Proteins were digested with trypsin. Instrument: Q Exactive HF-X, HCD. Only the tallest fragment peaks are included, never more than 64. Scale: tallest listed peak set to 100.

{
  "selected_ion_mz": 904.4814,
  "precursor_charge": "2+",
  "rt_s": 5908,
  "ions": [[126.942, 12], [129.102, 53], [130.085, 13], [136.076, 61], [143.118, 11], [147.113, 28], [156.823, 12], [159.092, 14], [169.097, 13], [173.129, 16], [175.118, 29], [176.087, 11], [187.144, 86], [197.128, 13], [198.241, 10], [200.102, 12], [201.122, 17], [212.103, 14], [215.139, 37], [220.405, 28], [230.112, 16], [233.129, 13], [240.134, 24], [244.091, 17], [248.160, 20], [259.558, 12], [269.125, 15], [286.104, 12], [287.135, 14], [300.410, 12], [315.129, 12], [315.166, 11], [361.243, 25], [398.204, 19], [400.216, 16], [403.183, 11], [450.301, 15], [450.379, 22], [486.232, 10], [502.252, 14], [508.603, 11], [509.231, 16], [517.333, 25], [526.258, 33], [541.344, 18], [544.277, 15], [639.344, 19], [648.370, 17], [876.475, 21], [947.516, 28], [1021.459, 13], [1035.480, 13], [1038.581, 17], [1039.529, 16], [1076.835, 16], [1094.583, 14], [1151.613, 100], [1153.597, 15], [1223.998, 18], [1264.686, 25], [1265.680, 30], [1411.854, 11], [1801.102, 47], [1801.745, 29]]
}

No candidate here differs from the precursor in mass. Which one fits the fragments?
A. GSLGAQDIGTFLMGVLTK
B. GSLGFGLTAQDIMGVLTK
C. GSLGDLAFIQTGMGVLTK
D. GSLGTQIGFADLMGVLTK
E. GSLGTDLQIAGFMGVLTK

Final answer: D, GSLGTQIGFADLMGVLTK. The counts of b and y ions that match are 6 for A, 7 for B, 7 for C, 12 for D and 6 for E.

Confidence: almost certain
What each peak is:
129.102: y1-H2O
130.085: y1-NH3
147.113: y1
240.134: b3-H2O
248.160: y2
269.125: internal GTQ-H2O
287.135: internal GTQ
315.166: b4
361.243: y3
398.204: b5-H2O
400.216: internal LGTQ
517.333: y5
526.258: b6-H2O
544.277: b6
639.344: b7-H2O
648.370: y6
876.475: y8
947.516: y9
1094.583: y10
1151.613: y11
1264.686: y12
1265.680: y12 13C